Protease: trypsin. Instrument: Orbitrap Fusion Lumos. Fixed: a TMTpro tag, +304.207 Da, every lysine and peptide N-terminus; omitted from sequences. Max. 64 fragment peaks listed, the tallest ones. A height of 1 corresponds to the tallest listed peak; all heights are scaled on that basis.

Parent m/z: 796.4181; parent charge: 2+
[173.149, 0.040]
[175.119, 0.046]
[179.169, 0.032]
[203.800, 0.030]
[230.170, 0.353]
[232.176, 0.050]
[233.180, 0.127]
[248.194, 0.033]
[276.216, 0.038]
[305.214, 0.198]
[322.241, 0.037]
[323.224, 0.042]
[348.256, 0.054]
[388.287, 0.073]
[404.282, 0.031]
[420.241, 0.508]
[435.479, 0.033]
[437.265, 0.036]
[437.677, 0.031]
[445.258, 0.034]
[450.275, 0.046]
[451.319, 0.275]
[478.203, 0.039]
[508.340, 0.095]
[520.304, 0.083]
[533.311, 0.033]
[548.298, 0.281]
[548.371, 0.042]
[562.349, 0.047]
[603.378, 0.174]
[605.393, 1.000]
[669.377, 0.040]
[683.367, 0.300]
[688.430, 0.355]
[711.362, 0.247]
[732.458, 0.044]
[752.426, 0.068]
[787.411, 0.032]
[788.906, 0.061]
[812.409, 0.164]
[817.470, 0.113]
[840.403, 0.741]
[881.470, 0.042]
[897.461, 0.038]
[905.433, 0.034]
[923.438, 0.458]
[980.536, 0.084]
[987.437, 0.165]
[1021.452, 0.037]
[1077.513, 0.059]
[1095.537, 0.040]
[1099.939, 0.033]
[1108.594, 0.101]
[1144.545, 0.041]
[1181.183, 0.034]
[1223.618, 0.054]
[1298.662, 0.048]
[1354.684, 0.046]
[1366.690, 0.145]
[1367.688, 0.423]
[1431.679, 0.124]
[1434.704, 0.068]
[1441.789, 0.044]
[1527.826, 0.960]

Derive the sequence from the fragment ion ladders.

The neutral mass of the precursor (m/z 796.4181, 2+) is 1590.822 Da.

y ladder, read from the C-terminal end, beginning with water plus a proton (19.018):
y1 451.319: +432.301 = K(+304.21)
y2 508.340: +57.021 = G
y3 605.393: +97.053 = P
y4 752.426: +147.033 = M(+15.99)
y5 881.470: +129.044 = E
Delta mass, final y ion to intact peptide (MH+): 710.36 = an unresolved gap

For the b series, read from the N-terminus and start from a proton (1.007):
b1 420.241: +419.234 = D with the terminal +304.21
b2 548.298: +128.057 = Q
b3 711.362: +163.064 = Y
b4 840.403: +129.041 = E
b5 987.437: +147.034 = M(+15.99)
Final b -> MH+ less water: 586.38 = an unresolved gap

The match is DQYEM[Oxidation]PGK (calculated mass 1590.821 Da).

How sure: near certain
Labelled peaks:
| m/z | ion |
|---|---|
| 305.214 | intact tag |
| 420.241 | b1 |
| 451.319 | y1 |
| 508.340 | y2 |
| 520.304 | a2 |
| 548.298 | b2 |
| 605.393 | y3 |
| 683.367 | a3 |
| 688.430 | y4-CH4SO |
| 711.362 | b3 |
| 752.426 | y4 |
| 787.411 | parent-H2O++ |
| 812.409 | a4 |
| 817.470 | y5-CH4SO |
| 840.403 | b4 |
| 881.470 | y5 |
| 923.438 | b5-CH4SO |
| 980.536 | y6-CH4SO |
| 987.437 | b5 |
| 1077.513 | b7-CH4SO |
| 1108.594 | y7-CH4SO |